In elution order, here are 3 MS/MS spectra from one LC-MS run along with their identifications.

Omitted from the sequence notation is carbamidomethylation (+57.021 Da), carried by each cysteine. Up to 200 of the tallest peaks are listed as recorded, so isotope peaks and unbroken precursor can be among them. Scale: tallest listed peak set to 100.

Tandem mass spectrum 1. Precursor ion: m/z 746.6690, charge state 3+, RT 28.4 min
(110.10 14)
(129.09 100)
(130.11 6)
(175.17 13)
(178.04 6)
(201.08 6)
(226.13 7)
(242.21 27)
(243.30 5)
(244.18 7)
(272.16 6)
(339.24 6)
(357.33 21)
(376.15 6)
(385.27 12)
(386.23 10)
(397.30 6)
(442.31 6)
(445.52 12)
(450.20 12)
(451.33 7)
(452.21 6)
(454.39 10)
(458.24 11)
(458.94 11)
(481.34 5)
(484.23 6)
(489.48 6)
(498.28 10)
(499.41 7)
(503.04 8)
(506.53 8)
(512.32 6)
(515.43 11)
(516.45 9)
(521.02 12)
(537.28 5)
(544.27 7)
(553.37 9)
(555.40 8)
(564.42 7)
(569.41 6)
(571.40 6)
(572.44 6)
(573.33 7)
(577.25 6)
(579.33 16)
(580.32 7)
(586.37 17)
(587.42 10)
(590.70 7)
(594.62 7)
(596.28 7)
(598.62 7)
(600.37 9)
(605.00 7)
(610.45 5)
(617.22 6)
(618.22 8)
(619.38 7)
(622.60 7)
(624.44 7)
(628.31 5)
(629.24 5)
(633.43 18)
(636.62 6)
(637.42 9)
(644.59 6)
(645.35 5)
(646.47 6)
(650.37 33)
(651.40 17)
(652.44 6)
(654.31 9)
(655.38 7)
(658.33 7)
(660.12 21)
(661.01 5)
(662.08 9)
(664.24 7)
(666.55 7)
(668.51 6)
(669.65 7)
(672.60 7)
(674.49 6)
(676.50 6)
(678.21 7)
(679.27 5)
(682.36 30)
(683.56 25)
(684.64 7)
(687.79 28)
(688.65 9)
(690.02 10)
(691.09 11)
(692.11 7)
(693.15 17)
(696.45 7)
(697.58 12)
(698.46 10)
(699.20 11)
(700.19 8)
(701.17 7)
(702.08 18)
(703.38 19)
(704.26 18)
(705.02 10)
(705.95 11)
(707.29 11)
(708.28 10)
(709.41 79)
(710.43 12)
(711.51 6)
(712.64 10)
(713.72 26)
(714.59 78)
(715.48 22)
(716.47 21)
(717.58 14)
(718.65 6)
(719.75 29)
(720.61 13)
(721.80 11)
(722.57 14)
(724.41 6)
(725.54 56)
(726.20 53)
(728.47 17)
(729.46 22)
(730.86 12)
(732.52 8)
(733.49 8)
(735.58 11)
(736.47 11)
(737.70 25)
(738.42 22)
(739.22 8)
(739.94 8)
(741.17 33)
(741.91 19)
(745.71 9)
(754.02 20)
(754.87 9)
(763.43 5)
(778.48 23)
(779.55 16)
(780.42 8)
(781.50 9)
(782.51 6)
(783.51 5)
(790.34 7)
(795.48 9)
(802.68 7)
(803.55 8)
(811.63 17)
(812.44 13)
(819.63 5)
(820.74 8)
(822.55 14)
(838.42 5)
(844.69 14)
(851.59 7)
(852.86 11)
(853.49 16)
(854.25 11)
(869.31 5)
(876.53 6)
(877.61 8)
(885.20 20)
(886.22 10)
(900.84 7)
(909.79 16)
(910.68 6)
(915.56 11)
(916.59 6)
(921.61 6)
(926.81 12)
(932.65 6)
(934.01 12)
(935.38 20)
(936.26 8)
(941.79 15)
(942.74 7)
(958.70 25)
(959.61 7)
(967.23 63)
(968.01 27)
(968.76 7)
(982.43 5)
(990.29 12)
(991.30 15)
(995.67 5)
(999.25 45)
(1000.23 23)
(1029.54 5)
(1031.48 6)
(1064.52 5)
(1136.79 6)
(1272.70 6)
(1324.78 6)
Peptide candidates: {"LKDLM(+15.99)DSFNENHQAEAM(+15.99)GR": 0.99}
Theoretical neutral mass: 2236.9841 Da | Protein's organism: Toxoplasma gondii
Ions assigned: 709.41: y18^3 | 999.25: y17^2 | 650.37: y6 | 242.21: b2 | 778.48: y7 | 357.33: b3 | 885.20: y15^2 | 754.02: y13^2 | 811.63: y14^2 | 651.40: y6 iso1 | 579.33: y5 | 941.79: y16^2 | 110.10: immonium H | 175.17: y1 | 450.20: y4 | 730.86: b12^2 | 915.56: y8 | 515.43: y9^2 | 600.37: b5-17 | 732.52: b6 | 580.32: y5 iso1 | 1272.70: y11 | 916.59: y8 iso1 | 1029.54: y9

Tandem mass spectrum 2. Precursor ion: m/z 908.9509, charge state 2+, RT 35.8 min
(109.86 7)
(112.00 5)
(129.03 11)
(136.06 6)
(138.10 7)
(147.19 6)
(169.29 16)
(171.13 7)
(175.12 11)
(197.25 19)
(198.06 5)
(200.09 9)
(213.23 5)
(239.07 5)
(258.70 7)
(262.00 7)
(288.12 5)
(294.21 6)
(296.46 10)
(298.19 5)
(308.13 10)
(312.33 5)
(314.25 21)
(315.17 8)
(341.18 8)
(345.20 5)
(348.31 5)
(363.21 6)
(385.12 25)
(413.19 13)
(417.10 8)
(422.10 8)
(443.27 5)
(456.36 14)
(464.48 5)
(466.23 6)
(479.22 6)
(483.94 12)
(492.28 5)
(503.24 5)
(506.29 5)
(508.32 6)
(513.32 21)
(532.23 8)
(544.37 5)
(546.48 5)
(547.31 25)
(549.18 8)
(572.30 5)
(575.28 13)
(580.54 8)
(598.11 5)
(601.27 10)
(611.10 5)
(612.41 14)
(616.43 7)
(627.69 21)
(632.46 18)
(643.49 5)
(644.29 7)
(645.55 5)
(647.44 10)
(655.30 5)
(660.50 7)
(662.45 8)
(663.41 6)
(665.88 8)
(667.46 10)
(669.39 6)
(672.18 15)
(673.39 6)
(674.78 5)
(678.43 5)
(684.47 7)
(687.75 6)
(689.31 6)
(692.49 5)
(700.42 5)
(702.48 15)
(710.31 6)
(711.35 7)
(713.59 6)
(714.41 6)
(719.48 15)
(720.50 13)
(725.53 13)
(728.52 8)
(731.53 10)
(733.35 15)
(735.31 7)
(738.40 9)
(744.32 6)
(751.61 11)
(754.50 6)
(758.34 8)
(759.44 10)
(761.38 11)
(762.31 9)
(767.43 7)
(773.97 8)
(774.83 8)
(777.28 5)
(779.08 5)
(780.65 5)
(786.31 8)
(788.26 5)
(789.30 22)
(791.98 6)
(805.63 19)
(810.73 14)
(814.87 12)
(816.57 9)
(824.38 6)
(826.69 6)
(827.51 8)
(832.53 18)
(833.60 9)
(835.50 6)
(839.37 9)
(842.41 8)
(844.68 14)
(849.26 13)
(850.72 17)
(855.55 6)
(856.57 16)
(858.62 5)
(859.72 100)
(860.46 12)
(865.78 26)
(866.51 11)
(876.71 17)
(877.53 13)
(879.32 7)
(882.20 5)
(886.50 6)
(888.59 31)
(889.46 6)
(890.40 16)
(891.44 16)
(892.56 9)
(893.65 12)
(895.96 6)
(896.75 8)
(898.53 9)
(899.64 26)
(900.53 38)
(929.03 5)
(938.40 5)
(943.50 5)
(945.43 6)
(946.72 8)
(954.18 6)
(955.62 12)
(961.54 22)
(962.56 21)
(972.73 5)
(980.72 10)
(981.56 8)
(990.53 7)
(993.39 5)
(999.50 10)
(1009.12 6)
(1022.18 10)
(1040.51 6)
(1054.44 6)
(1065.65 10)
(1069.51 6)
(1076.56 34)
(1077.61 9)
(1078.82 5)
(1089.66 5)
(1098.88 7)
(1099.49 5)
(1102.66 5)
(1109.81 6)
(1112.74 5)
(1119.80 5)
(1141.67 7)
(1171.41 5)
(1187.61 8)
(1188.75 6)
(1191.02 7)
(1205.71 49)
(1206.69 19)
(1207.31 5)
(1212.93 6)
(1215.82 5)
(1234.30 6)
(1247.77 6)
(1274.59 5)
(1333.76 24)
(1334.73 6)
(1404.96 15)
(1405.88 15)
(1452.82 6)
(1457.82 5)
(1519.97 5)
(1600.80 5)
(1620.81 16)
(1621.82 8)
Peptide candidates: {"VPSEAKEDELGDTTGLR": 0.99}
Theoretical neutral mass: 1815.8850 Da | Protein's organism: Toxoplasma gondii
Ions assigned: 859.72: y16^2 | 1205.71: y11 | 1076.56: y10 | 547.31: y5 | 1333.76: y12 | 961.54: y9 | 1206.69: y11 iso1 | 197.25: b2 | 832.53: y8 | 856.57: b8 | 169.29: a2 | 1620.81: y15 | 719.48: y7 | 612.41: b6 | 456.36: a5 | 413.19: b4 | 175.12: y1 | 667.46: y12^2 | 833.60: y8 iso1 | 839.37: b8-17 | 1077.61: y10 iso1 | 1621.82: y15 iso1 | 662.45: y6 | 1187.61: y11-18 | 1334.73: y12 iso1 | 1188.75: y11-18 iso1 | 466.23: b5-18

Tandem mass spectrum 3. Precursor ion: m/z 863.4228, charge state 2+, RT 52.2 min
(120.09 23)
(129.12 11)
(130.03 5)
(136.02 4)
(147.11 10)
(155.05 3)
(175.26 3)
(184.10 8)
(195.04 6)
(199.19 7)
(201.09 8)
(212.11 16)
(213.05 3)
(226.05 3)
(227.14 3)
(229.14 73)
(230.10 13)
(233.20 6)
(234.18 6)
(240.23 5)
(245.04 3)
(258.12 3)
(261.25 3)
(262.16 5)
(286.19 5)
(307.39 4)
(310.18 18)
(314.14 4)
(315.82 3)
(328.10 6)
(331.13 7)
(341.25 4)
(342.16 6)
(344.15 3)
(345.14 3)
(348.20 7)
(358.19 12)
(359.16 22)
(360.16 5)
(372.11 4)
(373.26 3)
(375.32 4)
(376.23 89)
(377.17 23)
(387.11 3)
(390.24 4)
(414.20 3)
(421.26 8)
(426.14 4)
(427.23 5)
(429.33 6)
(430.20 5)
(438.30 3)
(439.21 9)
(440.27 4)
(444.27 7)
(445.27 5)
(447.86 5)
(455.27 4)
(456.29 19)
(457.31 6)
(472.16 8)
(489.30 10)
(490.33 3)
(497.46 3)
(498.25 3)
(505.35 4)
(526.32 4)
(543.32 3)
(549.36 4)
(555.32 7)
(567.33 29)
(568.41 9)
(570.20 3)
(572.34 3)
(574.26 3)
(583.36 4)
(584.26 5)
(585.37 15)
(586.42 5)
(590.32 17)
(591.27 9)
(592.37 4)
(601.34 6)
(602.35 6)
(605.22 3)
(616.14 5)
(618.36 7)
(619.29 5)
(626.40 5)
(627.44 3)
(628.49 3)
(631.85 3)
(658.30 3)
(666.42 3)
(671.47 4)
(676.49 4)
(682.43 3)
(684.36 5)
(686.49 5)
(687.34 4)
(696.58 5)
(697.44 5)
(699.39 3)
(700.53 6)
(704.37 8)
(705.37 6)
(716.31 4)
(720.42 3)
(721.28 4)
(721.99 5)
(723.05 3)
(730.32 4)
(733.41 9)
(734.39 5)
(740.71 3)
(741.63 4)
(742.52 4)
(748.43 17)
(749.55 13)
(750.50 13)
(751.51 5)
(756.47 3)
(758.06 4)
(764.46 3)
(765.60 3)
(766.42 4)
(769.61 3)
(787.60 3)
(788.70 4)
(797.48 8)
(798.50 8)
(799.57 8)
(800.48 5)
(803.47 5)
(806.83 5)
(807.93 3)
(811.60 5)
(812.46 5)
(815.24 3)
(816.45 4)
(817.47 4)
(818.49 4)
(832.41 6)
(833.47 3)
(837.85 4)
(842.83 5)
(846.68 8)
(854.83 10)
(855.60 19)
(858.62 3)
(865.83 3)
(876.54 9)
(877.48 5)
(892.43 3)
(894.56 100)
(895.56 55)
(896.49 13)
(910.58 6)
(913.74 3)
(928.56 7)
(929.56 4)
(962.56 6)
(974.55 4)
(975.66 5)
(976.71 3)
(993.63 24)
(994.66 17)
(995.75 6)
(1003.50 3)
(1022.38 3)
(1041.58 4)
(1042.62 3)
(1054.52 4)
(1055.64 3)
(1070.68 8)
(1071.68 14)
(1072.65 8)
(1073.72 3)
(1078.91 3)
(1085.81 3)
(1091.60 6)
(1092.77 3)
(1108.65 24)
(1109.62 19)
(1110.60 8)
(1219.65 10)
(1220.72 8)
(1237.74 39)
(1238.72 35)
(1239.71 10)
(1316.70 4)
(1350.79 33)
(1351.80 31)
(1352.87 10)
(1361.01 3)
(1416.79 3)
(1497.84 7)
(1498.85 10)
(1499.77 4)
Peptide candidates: {"NNFLEDVPTEKEYK": 0.99}
Theoretical neutral mass: 1724.8257 Da | Protein's organism: Toxoplasma gondii
Ions assigned: 894.56: y7 | 376.23: b3 | 229.14: b2 | 895.56: y7 iso1 | 1237.74: y10 | 1238.72: y10 iso1 | 1350.79: y11 | 1351.80: y11 iso1 | 567.33: y4 | 1108.65: y9 | 993.63: y8 | 377.17: b3 iso1 | 120.09: immonium F | 359.16: b3-17 | 1109.62: y9 iso1 | 310.18: y2 | 590.32: a5 | 994.66: y8 iso1 | 212.11: b2-17 | 358.19: b3-18 | 129.12: y1-18 | 489.30: b4 | 1219.65: y10-18 | 147.11: y1 | 854.83: parent-18^2 | 876.54: y7-18 | 439.21: y3 | 733.41: b6 | 568.41: y4 iso1 | 797.48: y6 | 201.09: a2 | 472.16: b4-17 | 421.26: y3-18 | 1497.84: y12 | 618.36: b5 | 1091.60: y9-17 | 832.41: b7 | 601.34: b5-17 | 360.16: b3-17 iso1 | 734.39: b6 iso1 | 716.31: b6-17 | 440.27: y3 iso1 | 549.36: y4-18 | 1416.79: b12 | 833.47: b7 iso1 | 490.33: b4 iso1 | 1092.77: y9-17 iso1

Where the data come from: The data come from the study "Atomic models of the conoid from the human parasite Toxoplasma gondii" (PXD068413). Sample: Toxoplasma gondii. The protein sample was treated with trypsin for digestion. Spectrometer: Orbitrap Eclipse. Fragments were measured at unit resolution, so match them within 0.5 m/z.